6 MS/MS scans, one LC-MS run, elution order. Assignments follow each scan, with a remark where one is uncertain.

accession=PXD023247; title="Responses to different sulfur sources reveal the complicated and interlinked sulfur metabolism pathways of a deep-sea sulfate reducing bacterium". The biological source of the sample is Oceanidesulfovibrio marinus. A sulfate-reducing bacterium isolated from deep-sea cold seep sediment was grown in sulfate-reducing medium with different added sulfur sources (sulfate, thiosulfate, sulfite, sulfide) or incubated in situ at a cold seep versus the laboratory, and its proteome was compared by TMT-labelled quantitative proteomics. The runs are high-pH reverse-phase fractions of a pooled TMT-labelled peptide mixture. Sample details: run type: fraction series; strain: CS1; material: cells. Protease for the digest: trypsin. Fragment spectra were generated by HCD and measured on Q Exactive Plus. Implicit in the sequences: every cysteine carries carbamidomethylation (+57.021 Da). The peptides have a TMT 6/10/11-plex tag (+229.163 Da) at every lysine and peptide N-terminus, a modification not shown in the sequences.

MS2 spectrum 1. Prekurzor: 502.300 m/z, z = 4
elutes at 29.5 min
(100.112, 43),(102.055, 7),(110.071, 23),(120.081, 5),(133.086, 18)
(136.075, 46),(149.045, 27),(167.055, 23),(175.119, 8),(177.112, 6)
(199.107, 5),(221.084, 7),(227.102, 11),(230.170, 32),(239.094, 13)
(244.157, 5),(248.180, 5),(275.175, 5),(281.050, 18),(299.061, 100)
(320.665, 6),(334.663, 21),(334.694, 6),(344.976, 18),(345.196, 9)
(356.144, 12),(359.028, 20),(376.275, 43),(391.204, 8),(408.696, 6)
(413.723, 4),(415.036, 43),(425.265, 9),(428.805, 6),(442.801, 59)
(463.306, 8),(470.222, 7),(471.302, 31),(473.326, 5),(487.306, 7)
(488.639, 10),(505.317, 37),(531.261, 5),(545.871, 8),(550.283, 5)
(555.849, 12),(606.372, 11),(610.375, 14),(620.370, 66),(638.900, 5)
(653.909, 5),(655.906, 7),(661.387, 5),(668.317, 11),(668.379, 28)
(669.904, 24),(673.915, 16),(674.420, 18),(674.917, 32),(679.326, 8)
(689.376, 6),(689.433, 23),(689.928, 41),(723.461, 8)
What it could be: {"ISPKPEEVYEK": "high, 99%"}
Bond coverage: 6 of 10; Measured neutral mass: 2005.171 Da
Peak labels:
(100.112, 43) <unknown>,(102.055, 7) <immonium E>,(110.071, 23) <unknown>,(120.081, 5) <unknown>,(133.086, 18) <unknown>
(136.075, 46) <immonium Y>,(149.045, 27) <unknown>,(167.055, 23) <unknown>,(175.119, 8) <unknown>,(177.112, 6) <unknown>
(199.107, 5) <unknown>,(221.084, 7) <unknown>,(227.102, 11) <unknown>,(230.170, 32) <whole tag>,(239.094, 13) <unknown>
(244.157, 5) <y2-H2O^2>,(248.180, 5) <unknown>,(275.175, 5) <unknown>,(281.050, 18) <unknown>,(299.061, 100) <unknown>
(320.665, 6) <unknown>,(334.663, 21) <unknown>,(334.694, 6) <y3^2>,(344.976, 18) <unknown>,(345.196, 9) <unknown>
(356.144, 12) <internal PEE>,(359.028, 20) <unknown>,(376.275, 43) <y1>,(391.204, 8) <unknown>,(408.696, 6) <unknown>
(413.723, 4) <unknown>,(415.036, 43) <unknown>,(425.265, 9) <unknown>,(428.805, 6) <unknown>,(442.801, 59) <b4^2>
(463.306, 8) <unknown>,(470.222, 7) <unknown>,(471.302, 31) <unknown>,(473.326, 5) <unknown>,(487.306, 7) <y2-H2O>
(488.639, 10) <unknown>,(505.317, 37) <y2>,(531.261, 5) <unknown>,(545.871, 8) <unknown>,(550.283, 5) <unknown>
(555.849, 12) <b6^2>,(606.372, 11) <unknown>,(610.375, 14) <unknown>,(620.370, 66) <b7^2>,(638.900, 5) <unknown>
(653.909, 5) <unknown>,(655.906, 7) <unknown>,(661.387, 5) <b8-NH3^2>,(668.317, 11) <unknown>,(668.379, 28) <y3>
(669.904, 24) <b8^2>,(673.915, 16) <unknown>,(674.420, 18) <unknown>,(674.917, 32) <unknown>,(679.326, 8) <unknown>
(689.376, 6) <unknown>,(689.433, 23) <unknown>,(689.928, 41) <unknown>,(723.461, 8) <unknown>

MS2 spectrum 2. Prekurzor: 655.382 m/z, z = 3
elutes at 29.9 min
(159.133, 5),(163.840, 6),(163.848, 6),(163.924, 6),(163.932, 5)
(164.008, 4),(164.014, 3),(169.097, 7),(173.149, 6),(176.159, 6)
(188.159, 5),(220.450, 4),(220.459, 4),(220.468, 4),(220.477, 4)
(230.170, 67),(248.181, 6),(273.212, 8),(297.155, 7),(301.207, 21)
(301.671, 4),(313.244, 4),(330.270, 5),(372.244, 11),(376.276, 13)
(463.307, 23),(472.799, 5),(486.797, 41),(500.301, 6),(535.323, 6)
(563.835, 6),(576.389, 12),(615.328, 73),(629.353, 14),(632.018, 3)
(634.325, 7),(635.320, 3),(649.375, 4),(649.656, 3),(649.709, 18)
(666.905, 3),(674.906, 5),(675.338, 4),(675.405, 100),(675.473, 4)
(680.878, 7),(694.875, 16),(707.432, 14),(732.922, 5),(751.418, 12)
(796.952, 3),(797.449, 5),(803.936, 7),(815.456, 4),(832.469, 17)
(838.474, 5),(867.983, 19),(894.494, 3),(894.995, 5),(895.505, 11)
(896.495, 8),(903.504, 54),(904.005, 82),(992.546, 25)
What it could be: {"AAQDKPGMMLSK": "high, 99%"}
Bond coverage: 11 of 11; Measured neutral mass: 1963.124 Da
Peak labels:
(159.133, 5) <unknown>,(163.840, 6) <unknown>,(163.848, 6) <unknown>,(163.924, 6) <unknown>,(163.932, 5) <unknown>
(164.008, 4) <unknown>,(164.014, 3) <unknown>,(169.097, 7) <unknown>,(173.149, 6) <unknown>,(176.159, 6) <unknown>
(188.159, 5) <unknown>,(220.450, 4) <unknown>,(220.459, 4) <unknown>,(220.468, 4) <unknown>,(220.477, 4) <unknown>
(230.170, 67) <whole tag>,(248.181, 6) <unknown>,(273.212, 8) <a1>,(297.155, 7) <unknown>,(301.207, 21) <b1>
(301.671, 4) <unknown>,(313.244, 4) <unknown>,(330.270, 5) <unknown>,(372.244, 11) <b2>,(376.276, 13) <y1>
(463.307, 23) <y2>,(472.799, 5) <unknown>,(486.797, 41) <b5^2>,(500.301, 6) <b3>,(535.323, 6) <b6^2>
(563.835, 6) <b7^2>,(576.389, 12) <y3>,(615.328, 73) <b4>,(629.353, 14) <b8^2>,(632.018, 3) <unknown>
(634.325, 7) <unknown>,(635.320, 3) <unknown>,(649.375, 4) <precursor-H2O^3>,(649.656, 3) <unknown>,(649.709, 18) <precursor-NH3^3>
(666.905, 3) <unknown>,(674.906, 5) <unknown>,(675.338, 4) <unknown>,(675.405, 100) <y8^2>,(675.473, 4) <unknown>
(680.878, 7) <unknown>,(694.875, 16) <b9^2>,(707.432, 14) <y4>,(732.922, 5) <y9^2>,(751.418, 12) <b10^2>
(796.952, 3) <y10^2>,(797.449, 5) <y10^2 iso1>,(803.936, 7) <unknown>,(815.456, 4) <unknown>,(832.469, 17) <y11^2>
(838.474, 5) <y5>,(867.983, 19) <unknown>,(894.494, 3) <unknown>,(894.995, 5) <unknown>,(895.505, 11) <y6>
(896.495, 8) <unknown>,(903.504, 54) <unknown>,(904.005, 82) <unknown>,(992.546, 25) <y7>

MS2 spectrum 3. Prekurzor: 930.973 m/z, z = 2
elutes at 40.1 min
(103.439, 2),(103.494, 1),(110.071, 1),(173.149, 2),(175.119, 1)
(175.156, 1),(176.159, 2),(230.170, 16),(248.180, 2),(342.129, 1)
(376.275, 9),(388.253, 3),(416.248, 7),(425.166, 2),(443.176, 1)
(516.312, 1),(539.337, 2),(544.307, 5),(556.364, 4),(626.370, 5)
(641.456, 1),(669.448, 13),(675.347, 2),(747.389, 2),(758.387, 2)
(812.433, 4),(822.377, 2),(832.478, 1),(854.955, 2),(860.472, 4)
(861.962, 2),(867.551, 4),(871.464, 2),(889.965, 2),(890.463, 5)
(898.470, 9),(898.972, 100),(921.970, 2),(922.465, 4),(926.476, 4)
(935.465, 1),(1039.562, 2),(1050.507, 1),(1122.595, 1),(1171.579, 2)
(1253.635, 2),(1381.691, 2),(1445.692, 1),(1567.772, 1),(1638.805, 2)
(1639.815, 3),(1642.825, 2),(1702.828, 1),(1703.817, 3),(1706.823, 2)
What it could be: {"WQMM(ox)INGESYK": "fairly high, 95%"}
Bond coverage: 9 of 10; Measured neutral mass: 1859.931 Da
Peak labels:
(103.439, 2) <unknown>,(103.494, 1) <unknown>,(110.071, 1) <unknown>,(173.149, 2) <unknown>,(175.119, 1) <unknown>
(175.156, 1) <unknown>,(176.159, 2) <unknown>,(230.170, 16) <whole tag>,(248.180, 2) <unknown>,(342.129, 1) <unknown>
(376.275, 9) <y1>,(388.253, 3) <a1>,(416.248, 7) <b1>,(425.166, 2) <unknown>,(443.176, 1) <unknown>
(516.312, 1) <a2>,(539.337, 2) <y2>,(544.307, 5) <b2>,(556.364, 4) <unknown>,(626.370, 5) <y3>
(641.456, 1) <unknown>,(669.448, 13) <unknown>,(675.347, 2) <b3>,(747.389, 2) <unknown>,(758.387, 2) <b4-CH4SO>
(812.433, 4) <y5>,(822.377, 2) <b4>,(832.478, 1) <unknown>,(854.955, 2) <unknown>,(860.472, 4) <unknown>
(861.962, 2) <unknown>,(867.551, 4) <unknown>,(871.464, 2) <b5-CH4SO>,(889.965, 2) <unknown>,(890.463, 5) <unknown>
(898.470, 9) <unknown>,(898.972, 100) <precursor-CH4SO^2>,(921.970, 2) <precursor-H2O^2>,(922.465, 4) <precursor-NH3^2>,(926.476, 4) <y6>
(935.465, 1) <b5>,(1039.562, 2) <y7>,(1050.507, 1) <unknown>,(1122.595, 1) <y8-CH4SO>,(1171.579, 2) <b8-CH4SO>
(1253.635, 2) <y9-CH4SO>,(1381.691, 2) <y10-CH4SO>,(1445.692, 1) <y10>,(1567.772, 1) <unknown>,(1638.805, 2) <unknown>
(1639.815, 3) <unknown>,(1642.825, 2) <unknown>,(1702.828, 1) <unknown>,(1703.817, 3) <unknown>,(1706.823, 2) <unknown>

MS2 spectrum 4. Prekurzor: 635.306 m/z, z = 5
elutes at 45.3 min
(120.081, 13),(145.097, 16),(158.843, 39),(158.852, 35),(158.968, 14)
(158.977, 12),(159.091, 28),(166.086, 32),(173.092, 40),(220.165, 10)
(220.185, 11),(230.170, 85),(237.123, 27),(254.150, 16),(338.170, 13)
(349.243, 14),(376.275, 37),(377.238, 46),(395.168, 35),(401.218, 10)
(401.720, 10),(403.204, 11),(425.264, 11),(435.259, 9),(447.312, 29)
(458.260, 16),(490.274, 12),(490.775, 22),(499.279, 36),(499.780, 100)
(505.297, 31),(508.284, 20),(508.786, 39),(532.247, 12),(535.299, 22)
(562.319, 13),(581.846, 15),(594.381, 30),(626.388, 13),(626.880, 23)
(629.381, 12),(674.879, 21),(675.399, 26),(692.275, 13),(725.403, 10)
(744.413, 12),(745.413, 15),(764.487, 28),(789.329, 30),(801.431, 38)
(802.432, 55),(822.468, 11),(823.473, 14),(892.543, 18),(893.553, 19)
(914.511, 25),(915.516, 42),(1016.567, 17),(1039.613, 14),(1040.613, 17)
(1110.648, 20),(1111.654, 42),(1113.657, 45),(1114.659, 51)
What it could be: {"KFDIEAADTTQCWMDIPCEGGNR": "fairly high, 90%"}
Bond coverage: 8 of 22; Measured neutral mass: 3171.494 Da
Peak labels:
(120.081, 13) <immonium F>,(145.097, 16) <unknown>,(158.843, 39) <unknown>,(158.852, 35) <unknown>,(158.968, 14) <unknown>
(158.977, 12) <unknown>,(159.091, 28) <immonium W>,(166.086, 32) <unknown>,(173.092, 40) <unknown>,(220.165, 10) <unknown>
(220.185, 11) <unknown>,(230.170, 85) <whole tag>,(237.123, 27) <unknown>,(254.150, 16) <unknown>,(338.170, 13) <unknown>
(349.243, 14) <unknown>,(376.275, 37) <unknown>,(377.238, 46) <unknown>,(395.168, 35) <y7^2>,(401.218, 10) <unknown>
(401.720, 10) <unknown>,(403.204, 11) <y4>,(425.264, 11) <b3^2>,(435.259, 9) <unknown>,(447.312, 29) <unknown>
(458.260, 16) <unknown>,(490.274, 12) <unknown>,(490.775, 22) <unknown>,(499.279, 36) <unknown>,(499.780, 100) <unknown>
(505.297, 31) <unknown>,(508.284, 20) <unknown>,(508.786, 39) <unknown>,(532.247, 12) <y5>,(535.299, 22) <unknown>
(562.319, 13) <unknown>,(581.846, 15) <b6^2>,(594.381, 30) <unknown>,(626.388, 13) <unknown>,(626.880, 23) <unknown>
(629.381, 12) <unknown>,(674.879, 21) <b8^2>,(675.399, 26) <unknown>,(692.275, 13) <y6>,(725.403, 10) <b9^2>
(744.413, 12) <unknown>,(745.413, 15) <unknown>,(764.487, 28) <unknown>,(789.329, 30) <y7>,(801.431, 38) <unknown>
(802.432, 55) <unknown>,(822.468, 11) <unknown>,(823.473, 14) <unknown>,(892.543, 18) <unknown>,(893.553, 19) <unknown>
(914.511, 25) <unknown>,(915.516, 42) <unknown>,(1016.567, 17) <unknown>,(1039.613, 14) <unknown>,(1040.613, 17) <unknown>
(1110.648, 20) <unknown>,(1111.654, 42) <unknown>,(1113.657, 45) <unknown>,(1114.659, 51) <unknown>

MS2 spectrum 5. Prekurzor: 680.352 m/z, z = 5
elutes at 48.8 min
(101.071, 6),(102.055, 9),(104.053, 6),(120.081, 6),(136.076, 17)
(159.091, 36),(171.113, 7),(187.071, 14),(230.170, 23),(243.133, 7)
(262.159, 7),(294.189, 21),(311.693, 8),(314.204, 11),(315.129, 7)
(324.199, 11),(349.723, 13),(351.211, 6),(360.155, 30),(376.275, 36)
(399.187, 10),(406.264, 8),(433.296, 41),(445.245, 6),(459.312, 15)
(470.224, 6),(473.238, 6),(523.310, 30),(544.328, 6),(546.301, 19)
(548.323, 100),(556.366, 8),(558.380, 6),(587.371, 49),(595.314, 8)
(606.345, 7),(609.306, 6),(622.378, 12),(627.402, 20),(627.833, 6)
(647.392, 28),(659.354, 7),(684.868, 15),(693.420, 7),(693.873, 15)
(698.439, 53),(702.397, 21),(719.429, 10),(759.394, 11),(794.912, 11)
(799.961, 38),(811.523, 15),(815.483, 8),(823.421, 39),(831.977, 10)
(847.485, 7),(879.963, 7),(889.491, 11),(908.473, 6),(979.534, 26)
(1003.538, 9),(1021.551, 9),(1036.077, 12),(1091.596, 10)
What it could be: {"VFVGMLHGGTGTMAGLGEQAYPTAEAVM(ox)K": "fairly high, 90%"}
Bond coverage: 12 of 28; Measured neutral mass: 3396.724 Da
Peak labels:
(101.071, 6) <immonium Q>,(102.055, 9) <immonium E>,(104.053, 6) <immonium M>,(120.081, 6) <immonium F>,(136.076, 17) <immonium Y>
(159.091, 36) <unknown>,(171.113, 7) <unknown>,(187.071, 14) <unknown>,(230.170, 23) <whole tag>,(243.133, 7) <unknown>
(262.159, 7) <y2^2>,(294.189, 21) <unknown>,(311.693, 8) <y3^2>,(314.204, 11) <unknown>,(315.129, 7) <internal GEQ>
(324.199, 11) <unknown>,(349.723, 13) <unknown>,(351.211, 6) <unknown>,(360.155, 30) <unknown>,(376.275, 36) <y1>
(399.187, 10) <internal PTAE>,(406.264, 8) <unknown>,(433.296, 41) <unknown>,(445.245, 6) <unknown>,(459.312, 15) <y2-CH4SO>
(470.224, 6) <internal PTAEA>,(473.238, 6) <unknown>,(523.310, 30) <y2>,(544.328, 6) <unknown>,(546.301, 19) <y8^2>
(548.323, 100) <unknown>,(556.366, 8) <unknown>,(558.380, 6) <y3-CH4SO>,(587.371, 49) <unknown>,(595.314, 8) <unknown>
(606.345, 7) <unknown>,(609.306, 6) <unknown>,(622.378, 12) <y3>,(627.402, 20) <unknown>,(627.833, 6) <y9^2>
(647.392, 28) <unknown>,(659.354, 7) <unknown>,(684.868, 15) <b12-H2O^2>,(693.420, 7) <y4>,(693.873, 15) <b12^2>
(698.439, 53) <unknown>,(702.397, 21) <unknown>,(719.429, 10) <unknown>,(759.394, 11) <b13^2>,(794.912, 11) <b14^2>
(799.961, 38) <unknown>,(811.523, 15) <unknown>,(815.483, 8) <unknown>,(823.421, 39) <b15^2>,(831.977, 10) <unknown>
(847.485, 7) <unknown>,(879.963, 7) <b16^2>,(889.491, 11) <unknown>,(908.473, 6) <b17^2>,(979.534, 26) <unknown>
(1003.538, 9) <unknown>,(1021.551, 9) <unknown>,(1036.077, 12) <unknown>,(1091.596, 10) <y8>

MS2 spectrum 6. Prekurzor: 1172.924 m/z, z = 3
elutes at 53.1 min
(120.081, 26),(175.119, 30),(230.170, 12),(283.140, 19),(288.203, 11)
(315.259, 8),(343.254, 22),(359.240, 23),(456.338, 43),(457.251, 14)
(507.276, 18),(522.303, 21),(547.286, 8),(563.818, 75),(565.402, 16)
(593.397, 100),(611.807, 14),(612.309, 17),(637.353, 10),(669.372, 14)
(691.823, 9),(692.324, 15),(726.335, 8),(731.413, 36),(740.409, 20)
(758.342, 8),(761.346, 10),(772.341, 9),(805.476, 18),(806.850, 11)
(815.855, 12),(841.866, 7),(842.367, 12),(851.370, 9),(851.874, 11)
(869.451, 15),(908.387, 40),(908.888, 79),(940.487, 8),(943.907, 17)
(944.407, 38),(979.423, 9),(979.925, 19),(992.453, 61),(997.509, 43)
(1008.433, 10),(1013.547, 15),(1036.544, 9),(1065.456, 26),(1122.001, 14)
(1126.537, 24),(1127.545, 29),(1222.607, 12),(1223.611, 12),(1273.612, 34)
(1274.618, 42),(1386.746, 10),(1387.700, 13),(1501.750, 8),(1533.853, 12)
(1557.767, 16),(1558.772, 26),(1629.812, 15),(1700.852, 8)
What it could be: {"TLGTEPANLFLFPPSGQDDISQENSTAGPQR": "low, 60%"}
Measured neutral mass: 3515.750 Da
Peak labels:
(120.081, 26) <immonium F>,(175.119, 30) <y1>,(230.170, 12) <whole tag>,(283.140, 19) <unknown>,(288.203, 11) <unknown>
(315.259, 8) <unknown>,(343.254, 22) <unknown>,(359.240, 23) <unknown>,(456.338, 43) <unknown>,(457.251, 14) <y4>
(507.276, 18) <unknown>,(522.303, 21) <unknown>,(547.286, 8) <unknown>,(563.818, 75) <unknown>,(565.402, 16) <unknown>
(593.397, 100) <unknown>,(611.807, 14) <unknown>,(612.309, 17) <y6-NH3>,(637.353, 10) <unknown>,(669.372, 14) <unknown>
(691.823, 9) <unknown>,(692.324, 15) <unknown>,(726.335, 8) <unknown>,(731.413, 36) <b5>,(740.409, 20) <unknown>
(758.342, 8) <unknown>,(761.346, 10) <unknown>,(772.341, 9) <unknown>,(805.476, 18) <unknown>,(806.850, 11) <unknown>
(815.855, 12) <unknown>,(841.866, 7) <unknown>,(842.367, 12) <unknown>,(851.370, 9) <unknown>,(851.874, 11) <unknown>
(869.451, 15) <unknown>,(908.387, 40) <unknown>,(908.888, 79) <unknown>,(940.487, 8) <unknown>,(943.907, 17) <unknown>
(944.407, 38) <unknown>,(979.423, 9) <unknown>,(979.925, 19) <unknown>,(992.453, 61) <y19^2>,(997.509, 43) <unknown>
(1008.433, 10) <unknown>,(1013.547, 15) <b8>,(1036.544, 9) <unknown>,(1065.456, 26) <unknown>,(1122.001, 14) <unknown>
(1126.537, 24) <unknown>,(1127.545, 29) <unknown>,(1222.607, 12) <unknown>,(1223.611, 12) <unknown>,(1273.612, 34) <unknown>
(1274.618, 42) <unknown>,(1386.746, 10) <unknown>,(1387.700, 13) <unknown>,(1501.750, 8) <unknown>,(1533.853, 12) <b12>
(1557.767, 16) <unknown>,(1558.772, 26) <unknown>,(1629.812, 15) <unknown>,(1700.852, 8) <unknown>